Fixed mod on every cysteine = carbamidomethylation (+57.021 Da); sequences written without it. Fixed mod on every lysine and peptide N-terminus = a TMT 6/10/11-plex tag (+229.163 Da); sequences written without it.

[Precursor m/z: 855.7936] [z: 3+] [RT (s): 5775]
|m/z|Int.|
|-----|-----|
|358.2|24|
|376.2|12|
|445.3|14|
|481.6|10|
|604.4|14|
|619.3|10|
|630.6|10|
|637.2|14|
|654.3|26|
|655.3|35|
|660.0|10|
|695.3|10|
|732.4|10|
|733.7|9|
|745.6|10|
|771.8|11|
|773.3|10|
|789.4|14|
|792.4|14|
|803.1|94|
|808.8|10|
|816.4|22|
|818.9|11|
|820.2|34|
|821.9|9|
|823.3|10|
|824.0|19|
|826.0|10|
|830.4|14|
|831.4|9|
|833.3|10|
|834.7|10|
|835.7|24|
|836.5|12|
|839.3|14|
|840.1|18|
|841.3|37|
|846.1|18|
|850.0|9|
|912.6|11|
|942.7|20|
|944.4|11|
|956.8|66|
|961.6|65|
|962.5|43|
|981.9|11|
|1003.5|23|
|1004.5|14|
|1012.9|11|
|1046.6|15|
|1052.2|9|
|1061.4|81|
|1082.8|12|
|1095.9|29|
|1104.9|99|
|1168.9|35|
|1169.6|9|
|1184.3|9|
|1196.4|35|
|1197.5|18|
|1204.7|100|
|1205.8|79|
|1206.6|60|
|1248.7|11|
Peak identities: 1104.9 (y21^2); 803.1 (b13^2); 1061.4 (y20^2); 956.8 (b16^2); 961.6 (y9); 962.5 (y9 13C); 1196.4 (b21^2); 655.3 (b4); 654.3 (y6); 358.2 (b1); 1003.5 (b8); 445.3 (b2); 1004.5 (b8 13C); 912.6 (y17^2); 660.0 (y12^2); 733.7 (y13^2); 850.0 (p-H2O^3)
Likeliest peptide: QSPLSSSSPFSNRPPLPPTPSR
Estimated confidence: 0.99
Chemical formula: C110[13C]4H182N31[15N]O35; Bonds covered: 10 of 21; From protein: WAS/WASL-interacting protein family member 1 (WIPF1, O43516); Protein's organism: Homo sapiens; Residues the ladder does not order: P3-L4, S11-R13, P14-L16, P17-S21

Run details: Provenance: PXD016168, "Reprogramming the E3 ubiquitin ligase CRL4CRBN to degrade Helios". The sample was prepared from Homo sapiens. Recorded for this sample: run type: fraction series; strain: Jurkat; material: cells; health: T-cell acute lymphoblastic leukemia cell line; time: 4 hours; tmt channels: vehicle (DMSO) x3, ALV1 1 µM, ALV2 1 µM; fraction: 2. The protease here was trypsin. Fragmentation: CID; instrument: Orbitrap Fusion Lumos. Expect fragment mass errors of up to 0.5 m/z.